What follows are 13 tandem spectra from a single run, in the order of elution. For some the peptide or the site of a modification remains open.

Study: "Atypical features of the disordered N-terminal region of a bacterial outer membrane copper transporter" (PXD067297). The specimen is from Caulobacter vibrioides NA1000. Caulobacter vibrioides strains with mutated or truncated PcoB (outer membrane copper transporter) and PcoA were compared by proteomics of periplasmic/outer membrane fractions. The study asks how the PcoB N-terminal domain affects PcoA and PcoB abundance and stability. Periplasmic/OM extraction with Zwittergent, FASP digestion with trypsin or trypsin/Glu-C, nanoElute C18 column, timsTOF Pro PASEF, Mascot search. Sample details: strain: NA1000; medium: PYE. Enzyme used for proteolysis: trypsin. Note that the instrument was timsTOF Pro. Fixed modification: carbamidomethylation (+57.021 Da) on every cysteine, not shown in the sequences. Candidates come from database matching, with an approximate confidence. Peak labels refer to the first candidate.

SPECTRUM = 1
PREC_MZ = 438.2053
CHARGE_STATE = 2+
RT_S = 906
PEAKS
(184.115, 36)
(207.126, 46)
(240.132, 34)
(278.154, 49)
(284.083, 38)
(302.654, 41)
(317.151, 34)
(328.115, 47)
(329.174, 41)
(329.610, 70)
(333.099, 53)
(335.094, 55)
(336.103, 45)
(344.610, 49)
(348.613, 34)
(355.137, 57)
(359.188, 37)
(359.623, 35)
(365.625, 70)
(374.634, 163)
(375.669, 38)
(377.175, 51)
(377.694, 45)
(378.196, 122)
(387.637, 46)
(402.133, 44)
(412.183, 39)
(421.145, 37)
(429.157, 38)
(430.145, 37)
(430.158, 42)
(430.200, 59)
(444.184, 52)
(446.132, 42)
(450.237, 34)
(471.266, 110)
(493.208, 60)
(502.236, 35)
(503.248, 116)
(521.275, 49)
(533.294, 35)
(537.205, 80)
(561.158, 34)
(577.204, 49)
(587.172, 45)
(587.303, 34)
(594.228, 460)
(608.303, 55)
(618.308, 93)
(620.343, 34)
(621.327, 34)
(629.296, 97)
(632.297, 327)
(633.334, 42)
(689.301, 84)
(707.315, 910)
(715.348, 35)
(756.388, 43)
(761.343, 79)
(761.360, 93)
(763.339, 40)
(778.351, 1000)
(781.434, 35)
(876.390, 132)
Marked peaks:
m/z 778.351: y7
m/z 707.315: y6
m/z 594.228: y5
m/z 689.301: y6-H2O
m/z 537.205: y4
m/z 377.175: y3
m/z 577.204: y5-NH3
Peptide call: PALGCSDR (99%)
PTMs: only the fixed ones | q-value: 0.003 | Order not fixed by the main ion series: S6-R8

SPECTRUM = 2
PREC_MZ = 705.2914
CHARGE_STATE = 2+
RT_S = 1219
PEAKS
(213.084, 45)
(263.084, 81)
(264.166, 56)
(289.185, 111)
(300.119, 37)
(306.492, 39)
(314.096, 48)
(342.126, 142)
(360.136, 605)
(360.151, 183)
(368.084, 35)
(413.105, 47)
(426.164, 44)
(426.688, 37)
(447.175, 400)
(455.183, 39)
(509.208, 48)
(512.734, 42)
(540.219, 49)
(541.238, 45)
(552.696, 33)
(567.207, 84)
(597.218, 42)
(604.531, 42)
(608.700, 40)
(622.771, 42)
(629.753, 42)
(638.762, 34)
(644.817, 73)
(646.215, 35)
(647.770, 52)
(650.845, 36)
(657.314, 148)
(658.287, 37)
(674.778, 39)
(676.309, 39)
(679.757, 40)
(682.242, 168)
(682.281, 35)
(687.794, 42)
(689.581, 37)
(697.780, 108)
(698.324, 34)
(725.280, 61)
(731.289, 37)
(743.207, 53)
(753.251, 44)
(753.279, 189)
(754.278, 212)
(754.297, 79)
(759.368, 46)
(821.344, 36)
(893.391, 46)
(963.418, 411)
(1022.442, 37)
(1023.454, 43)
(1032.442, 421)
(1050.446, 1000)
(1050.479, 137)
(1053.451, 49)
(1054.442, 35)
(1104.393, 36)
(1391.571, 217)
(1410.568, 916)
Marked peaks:
m/z 1050.446: b11
m/z 360.136: y3
m/z 1032.442: b11-H2O
m/z 963.418: b10
m/z 447.175: y4
m/z 753.279: b8
m/z 682.242: b7
m/z 657.314: y6
m/z 342.126: y3-H2O
m/z 567.207: b6
m/z 263.084: y2
m/z 725.280: a8
m/z 622.771: b13-H2O++
m/z 300.119: internal SPD
Peptide call: AADGDHDAPLSPDE (90%)
PTMs: none | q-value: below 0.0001 | Order not fixed by the main ion series: A1-H6, P9-L10, D13-E14

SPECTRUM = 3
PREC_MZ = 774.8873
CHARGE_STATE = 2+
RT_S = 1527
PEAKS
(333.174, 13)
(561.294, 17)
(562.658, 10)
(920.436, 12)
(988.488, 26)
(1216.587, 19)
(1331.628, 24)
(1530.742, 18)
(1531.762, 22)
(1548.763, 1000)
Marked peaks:
m/z 1548.763: precursor
m/z 988.488: b9
m/z 1331.628: b12
m/z 1216.587: b11
m/z 561.294: y5
m/z 333.174: y3
m/z 920.436: y8
Peptide call: LSNGTRPFDIDDAK (90%)
PTMs: none | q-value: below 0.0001 | Order not fixed by the main ion series: L1-R6, P7-D9, I10-D11, A13-K14

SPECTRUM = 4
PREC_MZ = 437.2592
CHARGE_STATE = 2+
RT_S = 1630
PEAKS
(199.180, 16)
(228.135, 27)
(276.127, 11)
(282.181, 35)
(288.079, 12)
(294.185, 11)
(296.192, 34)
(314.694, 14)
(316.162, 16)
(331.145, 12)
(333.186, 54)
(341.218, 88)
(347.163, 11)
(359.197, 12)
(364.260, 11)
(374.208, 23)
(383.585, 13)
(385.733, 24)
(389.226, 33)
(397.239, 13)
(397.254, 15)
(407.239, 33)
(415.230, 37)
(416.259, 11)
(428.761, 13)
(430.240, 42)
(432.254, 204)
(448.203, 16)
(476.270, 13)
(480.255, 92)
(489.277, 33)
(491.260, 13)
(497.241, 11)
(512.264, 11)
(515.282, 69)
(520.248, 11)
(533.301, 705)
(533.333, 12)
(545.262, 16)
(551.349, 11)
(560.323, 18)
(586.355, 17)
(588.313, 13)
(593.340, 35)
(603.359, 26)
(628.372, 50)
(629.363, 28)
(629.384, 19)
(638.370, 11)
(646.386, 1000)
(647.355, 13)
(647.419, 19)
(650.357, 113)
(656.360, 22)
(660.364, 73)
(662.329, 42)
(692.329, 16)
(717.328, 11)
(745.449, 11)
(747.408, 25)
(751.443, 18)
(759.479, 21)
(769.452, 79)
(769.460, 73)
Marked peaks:
m/z 646.386: y6
m/z 533.301: y5
m/z 432.254: y4
m/z 341.218: b3
m/z 333.186: y3
m/z 628.372: y6-H2O
m/z 415.230: y4-NH3
m/z 629.363: y6-NH3
m/z 228.135: b2
m/z 759.479: y7
m/z 316.162: y3-NH3
m/z 314.694: y6-H2O++
Peptide call: NLLTVTGR (99%)
PTMs: none | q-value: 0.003 | Order not fixed by the main ion series: T6-R8

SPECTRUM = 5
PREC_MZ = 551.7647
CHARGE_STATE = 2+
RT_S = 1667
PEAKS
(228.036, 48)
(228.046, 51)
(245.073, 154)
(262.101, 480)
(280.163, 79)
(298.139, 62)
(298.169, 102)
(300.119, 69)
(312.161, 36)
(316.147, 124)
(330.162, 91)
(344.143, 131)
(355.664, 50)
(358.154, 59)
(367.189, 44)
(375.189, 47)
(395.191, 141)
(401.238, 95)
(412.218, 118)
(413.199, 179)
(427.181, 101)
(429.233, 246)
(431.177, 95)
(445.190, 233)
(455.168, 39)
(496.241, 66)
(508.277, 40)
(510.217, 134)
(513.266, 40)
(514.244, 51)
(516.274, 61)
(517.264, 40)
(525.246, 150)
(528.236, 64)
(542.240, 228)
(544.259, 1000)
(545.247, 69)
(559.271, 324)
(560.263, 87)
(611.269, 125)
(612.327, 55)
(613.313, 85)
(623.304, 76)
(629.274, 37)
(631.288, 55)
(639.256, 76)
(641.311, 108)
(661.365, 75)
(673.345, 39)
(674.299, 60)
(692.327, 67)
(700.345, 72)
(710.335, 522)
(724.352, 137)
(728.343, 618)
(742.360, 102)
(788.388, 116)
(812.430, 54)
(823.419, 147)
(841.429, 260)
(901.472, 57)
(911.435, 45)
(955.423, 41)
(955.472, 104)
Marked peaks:
m/z 544.259: b5
m/z 728.343: b7
m/z 710.335: b7-H2O
m/z 262.101: y2
m/z 559.271: y5
m/z 841.429: b8
m/z 429.233: b4
m/z 445.190: y4-NH3
m/z 542.240: y5-NH3
m/z 413.199: internal LDPS
m/z 245.073: y2-NH3
m/z 823.419: b8-H2O
m/z 344.143: internal DLD
m/z 316.147: b3
m/z 412.218: internal PSIN
m/z 641.311: b6
m/z 955.472: b9
m/z 401.238: a4
m/z 330.162: internal TDL
m/z 613.313: a6
m/z 623.304: b6-H2O
m/z 700.345: a7
m/z 300.119: internal DPS
m/z 298.139: b3-H2O
m/z 674.299: y6
m/z 375.189: y3
Peptide call: VTDLDPSINE (99%)
PTMs: none | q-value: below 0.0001 | Order not fixed by the main ion series: V1-D3

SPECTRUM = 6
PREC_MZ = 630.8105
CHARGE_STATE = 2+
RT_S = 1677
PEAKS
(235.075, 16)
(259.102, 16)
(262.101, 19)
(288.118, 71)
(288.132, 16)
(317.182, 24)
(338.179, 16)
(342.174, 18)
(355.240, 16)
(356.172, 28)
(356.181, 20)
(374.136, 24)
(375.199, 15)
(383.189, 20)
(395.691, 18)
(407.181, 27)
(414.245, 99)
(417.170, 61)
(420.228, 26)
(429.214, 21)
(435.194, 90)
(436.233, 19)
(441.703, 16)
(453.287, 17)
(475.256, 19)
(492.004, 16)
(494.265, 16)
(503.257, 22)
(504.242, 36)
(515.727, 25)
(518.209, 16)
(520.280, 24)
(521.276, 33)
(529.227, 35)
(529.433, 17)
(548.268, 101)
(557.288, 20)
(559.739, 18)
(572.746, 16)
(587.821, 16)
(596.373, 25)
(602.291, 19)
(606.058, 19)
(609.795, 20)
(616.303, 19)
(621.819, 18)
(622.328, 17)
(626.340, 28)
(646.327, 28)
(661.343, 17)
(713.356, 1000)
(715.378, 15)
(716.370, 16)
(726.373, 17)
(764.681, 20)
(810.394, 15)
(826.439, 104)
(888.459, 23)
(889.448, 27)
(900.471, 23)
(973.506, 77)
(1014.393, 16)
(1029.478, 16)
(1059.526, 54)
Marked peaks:
m/z 713.356: y7
m/z 826.439: y8
m/z 548.268: b5
m/z 414.245: y4
m/z 973.506: y9
m/z 288.118: b3
m/z 616.303: y6
Peptide call: TGQ[+0.9840]FLPSDPAAR (80%) / another sequence or form (20%)

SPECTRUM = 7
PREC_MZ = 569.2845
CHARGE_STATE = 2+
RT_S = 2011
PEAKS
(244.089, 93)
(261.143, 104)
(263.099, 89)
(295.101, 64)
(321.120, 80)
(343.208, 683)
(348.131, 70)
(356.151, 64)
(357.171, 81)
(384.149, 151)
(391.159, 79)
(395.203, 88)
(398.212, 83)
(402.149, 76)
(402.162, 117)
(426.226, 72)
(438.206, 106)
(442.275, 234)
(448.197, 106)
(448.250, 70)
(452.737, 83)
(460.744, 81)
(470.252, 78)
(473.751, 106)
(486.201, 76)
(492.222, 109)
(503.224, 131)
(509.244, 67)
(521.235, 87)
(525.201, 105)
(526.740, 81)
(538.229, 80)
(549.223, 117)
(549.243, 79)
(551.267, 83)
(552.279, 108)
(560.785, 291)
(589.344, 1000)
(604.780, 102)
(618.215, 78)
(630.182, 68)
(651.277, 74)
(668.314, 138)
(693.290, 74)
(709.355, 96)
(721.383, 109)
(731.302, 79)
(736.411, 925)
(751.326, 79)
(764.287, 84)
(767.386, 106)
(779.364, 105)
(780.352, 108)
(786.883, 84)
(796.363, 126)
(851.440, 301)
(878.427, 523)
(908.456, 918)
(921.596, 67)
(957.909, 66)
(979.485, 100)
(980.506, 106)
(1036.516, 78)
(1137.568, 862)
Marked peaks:
m/z 589.344: y5
m/z 736.411: y6
m/z 908.456: y8
m/z 1137.568: precursor
m/z 343.208: y3
m/z 851.440: y7
m/z 442.275: y4
m/z 384.149: b5-H2O
m/z 402.162: b5
m/z 549.223: b6
m/z 979.485: y9
m/z 521.235: a6
m/z 391.159: internal AGDF
m/z 1036.516: y10
m/z 426.226: y7++
Peptide call: TGAGDFFVPAR (99%)
PTMs: none | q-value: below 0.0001 | Order not fixed by the main ion series: P9-R11

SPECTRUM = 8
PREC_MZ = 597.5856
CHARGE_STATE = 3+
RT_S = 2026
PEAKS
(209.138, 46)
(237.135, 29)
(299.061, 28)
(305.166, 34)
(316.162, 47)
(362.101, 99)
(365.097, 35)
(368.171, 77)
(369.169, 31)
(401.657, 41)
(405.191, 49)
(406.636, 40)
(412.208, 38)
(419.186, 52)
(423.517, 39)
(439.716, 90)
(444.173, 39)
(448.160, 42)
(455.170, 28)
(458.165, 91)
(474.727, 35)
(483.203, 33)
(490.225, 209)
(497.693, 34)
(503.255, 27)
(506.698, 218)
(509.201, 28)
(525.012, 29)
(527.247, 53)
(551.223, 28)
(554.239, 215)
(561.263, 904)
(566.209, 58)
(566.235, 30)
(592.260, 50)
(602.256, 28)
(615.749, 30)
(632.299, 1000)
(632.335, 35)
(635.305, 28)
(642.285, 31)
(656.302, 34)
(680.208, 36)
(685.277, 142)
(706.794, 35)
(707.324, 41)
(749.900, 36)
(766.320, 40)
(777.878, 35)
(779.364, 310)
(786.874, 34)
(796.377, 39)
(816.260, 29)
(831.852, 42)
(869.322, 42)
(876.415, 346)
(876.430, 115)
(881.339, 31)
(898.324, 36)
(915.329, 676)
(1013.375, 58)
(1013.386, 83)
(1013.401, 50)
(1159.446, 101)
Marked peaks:
m/z 632.299: y6
m/z 561.263: y5
m/z 915.329: b8
m/z 876.415: y8
m/z 779.364: y7
m/z 506.698: b9++
m/z 554.239: b5
m/z 490.225: y4
m/z 685.277: b6
m/z 1159.446: b10
m/z 362.101: internal MDD
m/z 458.165: b8++
m/z 368.171: b3
m/z 419.186: y3
m/z 316.162: internal PFA
m/z 209.138: a2
m/z 497.693: b9-H2O++
m/z 483.203: b4
m/z 615.749: b11++
m/z 237.135: b2
m/z 455.170: internal HMDA
Peptide call: VHMDAMDDPFAAADRE (99%)
PTMs: none | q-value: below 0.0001 | Order not fixed by the main ion series: V1-H2, D14-E16

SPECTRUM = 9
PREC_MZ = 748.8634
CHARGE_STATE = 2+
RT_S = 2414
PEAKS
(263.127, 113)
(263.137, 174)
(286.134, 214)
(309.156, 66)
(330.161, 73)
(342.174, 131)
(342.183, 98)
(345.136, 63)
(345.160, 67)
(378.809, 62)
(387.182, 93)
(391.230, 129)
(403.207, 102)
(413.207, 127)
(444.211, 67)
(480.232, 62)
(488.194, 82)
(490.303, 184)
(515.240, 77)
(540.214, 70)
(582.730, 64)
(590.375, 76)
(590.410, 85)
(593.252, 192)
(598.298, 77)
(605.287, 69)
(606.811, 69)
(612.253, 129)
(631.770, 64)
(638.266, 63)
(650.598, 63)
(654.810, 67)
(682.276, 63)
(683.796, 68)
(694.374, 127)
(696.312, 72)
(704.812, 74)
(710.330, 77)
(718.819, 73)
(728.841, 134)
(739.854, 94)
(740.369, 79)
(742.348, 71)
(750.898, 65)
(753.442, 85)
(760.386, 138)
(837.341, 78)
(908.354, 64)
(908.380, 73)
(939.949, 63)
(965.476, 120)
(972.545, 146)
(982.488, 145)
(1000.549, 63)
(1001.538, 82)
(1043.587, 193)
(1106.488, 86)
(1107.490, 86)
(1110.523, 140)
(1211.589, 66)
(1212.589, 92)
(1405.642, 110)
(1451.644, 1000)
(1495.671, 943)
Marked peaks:
m/z 286.134: b3
m/z 490.303: y4
m/z 263.137: y2
m/z 982.488: y8
m/z 1110.523: y10
m/z 391.230: y3
m/z 612.253: b7-H2O
m/z 739.854: precursor-H2O++
m/z 387.182: b4
m/z 1212.589: y11 isotope
m/z 1106.488: b11
m/z 1107.490: b11 isotope
m/z 515.240: b6
m/z 444.211: b5
m/z 654.810: y12-H2O++
m/z 1211.589: y11
m/z 908.354: b9
Peptide call: GLDTGADDYVVKPF (99%)
PTMs: none | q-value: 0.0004 | Order not fixed by the main ion series: G1-D3, D7-Y9, P13-F14

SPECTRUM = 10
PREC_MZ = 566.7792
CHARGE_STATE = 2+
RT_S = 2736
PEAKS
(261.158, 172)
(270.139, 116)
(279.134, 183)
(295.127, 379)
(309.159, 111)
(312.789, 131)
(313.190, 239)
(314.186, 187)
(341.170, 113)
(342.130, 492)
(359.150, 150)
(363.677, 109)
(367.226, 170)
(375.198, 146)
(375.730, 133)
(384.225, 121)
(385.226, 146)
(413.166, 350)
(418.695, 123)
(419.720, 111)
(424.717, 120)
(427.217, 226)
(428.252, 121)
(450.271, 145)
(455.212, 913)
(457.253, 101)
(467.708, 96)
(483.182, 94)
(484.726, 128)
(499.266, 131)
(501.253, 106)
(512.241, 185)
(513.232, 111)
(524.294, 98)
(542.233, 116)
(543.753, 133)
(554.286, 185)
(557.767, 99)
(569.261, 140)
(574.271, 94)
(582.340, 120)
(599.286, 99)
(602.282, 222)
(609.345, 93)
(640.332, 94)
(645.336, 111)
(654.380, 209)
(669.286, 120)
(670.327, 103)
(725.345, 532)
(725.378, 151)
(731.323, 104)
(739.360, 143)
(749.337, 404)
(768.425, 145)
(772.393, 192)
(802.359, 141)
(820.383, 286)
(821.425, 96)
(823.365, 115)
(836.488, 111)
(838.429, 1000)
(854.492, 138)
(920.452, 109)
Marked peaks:
m/z 838.429: b8
m/z 455.212: internal PEDI
m/z 725.345: b7
m/z 342.130: internal PED
m/z 749.337: y6
m/z 295.127: y2
m/z 413.166: internal APED
m/z 820.383: y7
m/z 313.190: b3
m/z 602.282: internal PEDIF
m/z 802.359: y7-H2O
m/z 384.225: b4
m/z 731.323: y6-H2O
m/z 557.767: precursor-H2O++
Peptide call: NVVAPEDIFE (60%) / another sequence or form (40%)

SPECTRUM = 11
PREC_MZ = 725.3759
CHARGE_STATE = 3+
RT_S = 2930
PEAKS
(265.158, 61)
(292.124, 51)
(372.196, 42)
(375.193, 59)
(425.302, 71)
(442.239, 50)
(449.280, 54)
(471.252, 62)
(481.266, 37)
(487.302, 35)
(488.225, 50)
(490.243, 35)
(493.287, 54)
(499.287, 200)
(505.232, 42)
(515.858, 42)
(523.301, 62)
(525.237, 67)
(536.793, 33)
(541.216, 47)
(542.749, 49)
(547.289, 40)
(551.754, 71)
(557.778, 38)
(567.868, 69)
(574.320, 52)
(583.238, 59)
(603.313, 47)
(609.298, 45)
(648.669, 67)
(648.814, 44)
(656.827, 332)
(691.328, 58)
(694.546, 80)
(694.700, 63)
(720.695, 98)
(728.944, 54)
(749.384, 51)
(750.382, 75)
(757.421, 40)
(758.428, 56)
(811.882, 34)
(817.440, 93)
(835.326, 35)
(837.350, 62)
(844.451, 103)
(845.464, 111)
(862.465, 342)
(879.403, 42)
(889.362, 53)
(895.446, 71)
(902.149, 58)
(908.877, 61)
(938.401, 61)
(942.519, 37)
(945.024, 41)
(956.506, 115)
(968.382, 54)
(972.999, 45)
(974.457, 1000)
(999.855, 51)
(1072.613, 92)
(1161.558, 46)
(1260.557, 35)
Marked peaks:
m/z 974.457: y9
m/z 862.465: b8
m/z 656.827: y12++
m/z 499.287: b5
m/z 844.451: b8-H2O
m/z 1072.613: b10
m/z 551.754: y10++
m/z 749.384: b7
m/z 542.749: y10-H2O++
m/z 372.196: y3-H2O
m/z 505.232: y4
Peptide call: QGTVLSYLPIQPGDTVDSQR (75%) / another sequence or form (25%)

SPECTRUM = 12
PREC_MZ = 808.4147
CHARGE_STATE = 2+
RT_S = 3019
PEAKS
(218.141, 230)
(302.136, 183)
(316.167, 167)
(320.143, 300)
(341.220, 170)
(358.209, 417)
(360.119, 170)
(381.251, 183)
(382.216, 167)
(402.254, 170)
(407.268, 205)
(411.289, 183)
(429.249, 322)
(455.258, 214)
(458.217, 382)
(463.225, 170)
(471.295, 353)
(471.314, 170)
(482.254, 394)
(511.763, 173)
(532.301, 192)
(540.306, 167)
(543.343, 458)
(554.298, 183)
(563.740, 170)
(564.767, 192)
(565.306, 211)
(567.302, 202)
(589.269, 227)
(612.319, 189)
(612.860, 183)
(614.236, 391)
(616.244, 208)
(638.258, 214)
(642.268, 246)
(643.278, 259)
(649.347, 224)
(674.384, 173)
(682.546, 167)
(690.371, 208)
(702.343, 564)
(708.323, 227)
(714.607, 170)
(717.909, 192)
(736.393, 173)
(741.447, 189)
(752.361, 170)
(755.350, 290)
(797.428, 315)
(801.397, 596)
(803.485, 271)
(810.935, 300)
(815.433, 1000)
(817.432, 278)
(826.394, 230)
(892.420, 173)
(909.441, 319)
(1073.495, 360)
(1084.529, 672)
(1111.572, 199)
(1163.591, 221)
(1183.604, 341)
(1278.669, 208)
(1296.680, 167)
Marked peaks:
m/z 815.433: b8
m/z 1084.529: b11
m/z 801.397: y8
m/z 358.209: b3
m/z 471.295: b4
m/z 1183.604: b12
m/z 797.428: b8-H2O
m/z 320.143: y3
m/z 1278.669: b13-H2O
m/z 532.301: y5
m/z 302.136: y3-H2O
m/z 1296.680: b13
Peptide call: MLILASGEPGDVITAE (75%) / another sequence or form (25%)

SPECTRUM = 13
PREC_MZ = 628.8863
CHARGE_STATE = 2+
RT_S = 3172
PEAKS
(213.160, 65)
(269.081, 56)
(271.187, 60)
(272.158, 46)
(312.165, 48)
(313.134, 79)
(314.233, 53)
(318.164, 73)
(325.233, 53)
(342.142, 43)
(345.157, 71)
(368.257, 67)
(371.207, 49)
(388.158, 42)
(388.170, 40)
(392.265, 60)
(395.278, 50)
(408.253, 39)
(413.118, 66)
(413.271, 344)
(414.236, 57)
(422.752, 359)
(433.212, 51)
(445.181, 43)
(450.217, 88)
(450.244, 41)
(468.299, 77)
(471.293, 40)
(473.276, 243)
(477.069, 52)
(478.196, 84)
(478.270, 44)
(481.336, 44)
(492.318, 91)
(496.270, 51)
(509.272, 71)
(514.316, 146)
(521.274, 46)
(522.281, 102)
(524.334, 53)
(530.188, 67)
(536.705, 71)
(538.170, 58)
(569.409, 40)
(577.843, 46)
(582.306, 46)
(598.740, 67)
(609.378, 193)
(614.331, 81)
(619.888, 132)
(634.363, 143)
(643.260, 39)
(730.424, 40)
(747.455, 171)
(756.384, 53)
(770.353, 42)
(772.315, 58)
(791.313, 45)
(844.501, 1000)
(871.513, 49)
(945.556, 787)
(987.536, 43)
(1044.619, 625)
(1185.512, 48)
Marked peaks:
m/z 844.501: y7
m/z 945.556: y8
m/z 1044.619: y9
m/z 422.752: y7++
m/z 413.271: b4
m/z 473.276: y8++
m/z 747.455: y6
m/z 634.363: y5
m/z 619.888: precursor-H2O++
m/z 492.318: b5-H2O
m/z 213.160: b2
m/z 414.236: y7-NH3++
m/z 433.212: y3-NH3
m/z 521.274: y4
m/z 450.244: y3
m/z 730.424: y6-NH3
Peptide call: LVVTPLLAFQR (99%)
PTMs: none | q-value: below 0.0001 | Order not fixed by the main ion series: L1-V2, F9-R11